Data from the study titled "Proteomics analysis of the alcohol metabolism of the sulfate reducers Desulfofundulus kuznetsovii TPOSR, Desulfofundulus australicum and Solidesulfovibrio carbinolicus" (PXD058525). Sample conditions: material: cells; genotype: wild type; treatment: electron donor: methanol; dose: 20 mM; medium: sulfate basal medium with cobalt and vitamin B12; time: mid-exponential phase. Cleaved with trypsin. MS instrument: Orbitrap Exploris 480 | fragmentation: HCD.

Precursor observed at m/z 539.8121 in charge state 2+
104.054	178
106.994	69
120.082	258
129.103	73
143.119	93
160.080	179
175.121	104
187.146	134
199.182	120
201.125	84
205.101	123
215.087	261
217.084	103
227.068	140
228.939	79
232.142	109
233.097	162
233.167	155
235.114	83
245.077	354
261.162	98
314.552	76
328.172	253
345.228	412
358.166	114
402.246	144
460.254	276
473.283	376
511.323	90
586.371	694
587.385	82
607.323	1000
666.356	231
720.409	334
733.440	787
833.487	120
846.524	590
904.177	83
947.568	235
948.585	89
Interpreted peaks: immonium M (104.054), immonium F (120.082), y1 (175.121), a2 (205.101), b2-H2O (215.087), b2 (233.097), int. LF-CO (233.167), int. LF (261.162), b3-H2O (328.172), y3 (402.246), y4 (473.283), y5 (586.371), y6 (733.440), y7 (846.524), y8 (947.568)
Call: MTLFIALNR
Probability correct: 0.99
Could also be: none close
Modified residues: none; Chemical formula: C49H83N13O12S; Monoisotopic mass: 1077.6005 Da; Explained intensity: 49%; Bond coverage: 7 of 8; Protein: Fumarate reductase iron-sulfur subunit (frdB, A0A4P6HL12); Protein positions: 34-42; Observed mass: 1077.610 Da
Probably co-isolated: EDLIFDLGR [z=2] - y2 (232.142), b2 (245.077), y3 (345.228), b3 (358.166), y4 (460.254), y5 (607.323), y6 (720.409), y7 (833.487)